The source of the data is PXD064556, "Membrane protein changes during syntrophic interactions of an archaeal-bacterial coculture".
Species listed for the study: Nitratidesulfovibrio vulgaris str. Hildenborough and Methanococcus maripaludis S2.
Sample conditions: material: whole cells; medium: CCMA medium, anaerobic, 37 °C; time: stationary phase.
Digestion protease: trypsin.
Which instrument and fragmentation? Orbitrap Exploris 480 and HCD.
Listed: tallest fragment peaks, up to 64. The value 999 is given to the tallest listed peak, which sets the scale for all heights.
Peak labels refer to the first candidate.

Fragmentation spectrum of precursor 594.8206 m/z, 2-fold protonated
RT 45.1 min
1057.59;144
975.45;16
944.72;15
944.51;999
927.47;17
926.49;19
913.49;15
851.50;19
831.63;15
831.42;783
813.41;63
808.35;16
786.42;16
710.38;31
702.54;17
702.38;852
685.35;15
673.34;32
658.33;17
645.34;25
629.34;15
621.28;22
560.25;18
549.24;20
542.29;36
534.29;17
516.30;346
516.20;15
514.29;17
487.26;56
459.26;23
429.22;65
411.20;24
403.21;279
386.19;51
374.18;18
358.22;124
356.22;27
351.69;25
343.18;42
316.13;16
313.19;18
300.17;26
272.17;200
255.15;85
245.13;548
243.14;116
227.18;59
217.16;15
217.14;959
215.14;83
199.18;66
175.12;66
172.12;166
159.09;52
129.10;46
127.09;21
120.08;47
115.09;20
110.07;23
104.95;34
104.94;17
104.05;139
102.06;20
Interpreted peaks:
* 175.12 = y1
* 272.17 = y2
* 403.21 = y3
* 516.30 = y4
* 702.38 = y5
* 351.69 = y5 2+
* 831.42 = y6
* 944.51 = y7
* 1057.59 = y8
* 245.13 = b2
* 358.22 = b3
* 487.26 = b4
* 673.34 = b5
* 786.42 = b6
* 255.15 = y2-NH3
* 386.19 = y3-NH3
* 685.35 = y5-NH3
* 343.18 = y5-NH3 2+
* 813.41 = y6-H2O
* 927.47 = y7-NH3
* 217.14 = a2
* 199.18 = internal LL-CO
* 215.14 = internal LE-CO
* 227.18 = internal LL
* 243.14 = internal LE
* 316.13 = internal EW
* 356.22 = internal LLE
* 411.20 = internal LEW-H2O
* 429.22 = internal LEW
* 560.25 = internal EWIM
* 102.06 = Imm-E
* 104.05 = Imm-M
* 159.09 = Imm-W
Top hit: MLLEWIMPR [almost certain, 99%]
Molecular formula: C55H89N13O12S2; Calculated monoisotopic mass: 1187.6195 Da; Precursor mass error: +6.0 ppm; Neutral mass: 1187.627 Da; Stretches of unproven order: none